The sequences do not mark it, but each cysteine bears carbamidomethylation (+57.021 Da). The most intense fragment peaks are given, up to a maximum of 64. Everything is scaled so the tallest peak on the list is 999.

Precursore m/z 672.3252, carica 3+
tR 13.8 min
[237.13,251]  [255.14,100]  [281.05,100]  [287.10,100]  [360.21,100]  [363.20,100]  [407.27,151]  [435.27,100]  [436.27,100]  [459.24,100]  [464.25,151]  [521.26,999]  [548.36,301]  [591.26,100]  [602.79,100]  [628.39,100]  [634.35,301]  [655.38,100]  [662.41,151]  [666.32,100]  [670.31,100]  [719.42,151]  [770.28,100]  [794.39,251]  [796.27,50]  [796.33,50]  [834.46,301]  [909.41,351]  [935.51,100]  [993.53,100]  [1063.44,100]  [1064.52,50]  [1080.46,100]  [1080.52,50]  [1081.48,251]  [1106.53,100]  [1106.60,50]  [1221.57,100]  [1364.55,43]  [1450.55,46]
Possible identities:
  HVVVIGGGDTGNDCLGTSTR	very high, 99%
Calculated monoisotopic mass: 2013.9538 Da
Intensity explained: 73%
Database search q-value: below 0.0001
Observed mass: 2013.954 Da
Explained peaks:
b(2)	237.13
internal GND	287.10
b(8)(2+)	360.21
y(3)	363.20
a(4)	407.27
b(4)	435.27
b(10)-H2O(2+)	459.24
y(4)	464.25
y(5)	521.26
b(5)	548.36
y(11)(2+)	591.26
b(13)-NH3(2+)	602.79
y(6)	634.35
precursor-H2O(3+)	666.32
b(8)	719.42
y(7)	794.39
b(9)	834.46
y(8)	909.41
b(10)	935.51
y(10)-NH3	1063.44
y(10)	1080.46
b(13)	1221.57

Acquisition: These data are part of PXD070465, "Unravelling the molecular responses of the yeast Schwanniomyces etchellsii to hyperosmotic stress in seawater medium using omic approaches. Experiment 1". Conditions of this sample: organism: Schwanniomyces etchellsii; strain: CECT 11406; material: yeast cells. The peptides come from proteins digested with trypsin. The mass spectrometer was TripleTOF 6600+.